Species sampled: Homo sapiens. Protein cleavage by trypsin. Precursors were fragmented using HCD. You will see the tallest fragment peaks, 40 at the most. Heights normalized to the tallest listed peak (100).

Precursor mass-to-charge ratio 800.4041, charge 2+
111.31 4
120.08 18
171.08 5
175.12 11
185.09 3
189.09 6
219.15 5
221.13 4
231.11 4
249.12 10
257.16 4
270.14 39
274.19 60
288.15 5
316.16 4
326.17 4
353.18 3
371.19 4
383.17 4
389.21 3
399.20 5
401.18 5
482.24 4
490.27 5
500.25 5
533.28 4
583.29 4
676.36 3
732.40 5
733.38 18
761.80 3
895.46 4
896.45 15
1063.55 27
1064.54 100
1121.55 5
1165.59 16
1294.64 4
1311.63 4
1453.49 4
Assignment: TSVFTPAYGSVTN(+0.98)VR - 0.99
Molecular formula: C71H110N18O24
Monoisotopic mass: 1598.7940 Da
Explained intensity: 76%
Stretches of unproven order: T1-S2, P6-A7, S10-V11
Fragment annotation:
m/z 120.08: imm(F)
m/z 171.08: b2-H2O
m/z 175.12: y1
m/z 189.09: b2
m/z 221.13: internal FT-CO
m/z 231.11: internal FT-H2O
m/z 249.12: internal FT
m/z 257.16: y2-NH3
m/z 270.14: b3-H2O
m/z 274.19: y2
m/z 288.15: b3
m/z 389.21: y3
m/z 490.27: y4
m/z 583.29: y11++
m/z 676.36: y6
m/z 733.38: y7
m/z 896.45: y8
m/z 1064.54: y10
m/z 1165.59: y11
m/z 1294.64: y12-H2O